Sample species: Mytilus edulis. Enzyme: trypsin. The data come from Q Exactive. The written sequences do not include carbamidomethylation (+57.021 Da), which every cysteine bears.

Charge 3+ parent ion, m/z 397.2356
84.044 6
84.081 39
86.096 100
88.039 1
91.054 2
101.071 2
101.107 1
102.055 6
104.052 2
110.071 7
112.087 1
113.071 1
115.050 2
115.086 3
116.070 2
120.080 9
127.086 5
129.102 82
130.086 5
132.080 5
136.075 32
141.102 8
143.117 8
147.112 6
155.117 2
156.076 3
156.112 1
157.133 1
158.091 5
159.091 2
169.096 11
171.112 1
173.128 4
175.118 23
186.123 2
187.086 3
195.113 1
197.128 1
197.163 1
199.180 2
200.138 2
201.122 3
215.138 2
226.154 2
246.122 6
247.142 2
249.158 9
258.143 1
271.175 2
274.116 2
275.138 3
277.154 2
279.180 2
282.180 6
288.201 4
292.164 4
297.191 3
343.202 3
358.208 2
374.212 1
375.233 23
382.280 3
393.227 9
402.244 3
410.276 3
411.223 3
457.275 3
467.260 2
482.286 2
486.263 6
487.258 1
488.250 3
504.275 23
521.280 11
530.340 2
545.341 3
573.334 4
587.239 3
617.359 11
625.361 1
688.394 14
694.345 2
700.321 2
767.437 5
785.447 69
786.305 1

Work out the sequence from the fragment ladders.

Converting the precursor at m/z 397.2356 (3+) to neutral mass gives 1188.685 Da.

y series, reading in from the C-terminus, initial value water plus a proton (19.018):
y1 175.118: +156.100 = R
y2 288.201: +113.083 = L/I
y3 375.233: +87.032 = S
y4 504.275: +129.042 = E
y5 617.359: +113.084 = L/I
y6 688.394: +71.035 = A
y7 785.447: +97.053 = P
Remainder from the last y ion to MH+: 404.25 = a stretch of undetermined residues

The b series is read from the N-terminus and starts from a proton (1.007):
b2 277.154: +276.147 = a gap that may be L/I + Y (this step gives no order)
b 573.334: +296.180 = a stretch of undetermined residues

Joining the ladders at b 277.154 and y 785.447: 128.10 = K

From these steps alone: [gap 276.147]KPALESLR. I and L are not distinguished.

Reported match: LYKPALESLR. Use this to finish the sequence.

LY weighs 276.147, for the gap of 276.147.
The peptide's calculated mass is 1188.687 Da.

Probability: 99%
Identified fragments: 84.044 immonium E-H2O, 84.081 immonium K-NH3, 86.096 immonium L/I, 101.107 immonium K, 102.055 immonium E, 112.087 immonium R-NH3, 136.075 immonium Y, 141.102 internal-PA-CO, 158.091 y1-NH3, 169.096 internal-PA, 173.128 internal-SL-CO, 175.118 y1, 201.122 internal-SL, 226.154 internal-KP, 249.158 a2, 271.175 y2-NH3, 277.154 b2, 282.180 internal-PAL, 288.201 y2, 292.164 internal-YK, 297.191 internal-KPA, 358.208 y3-NH3, 375.233 y3, 393.227 y7^2, 410.276 internal-KPAL, 411.223 internal-PALE, 457.275 y8^2, 486.263 y4-H2O, 504.275 y4, 545.341 a5, 573.334 b5, 617.359 y5, 688.394 y6, 767.437 y7-H2O, 785.447 y7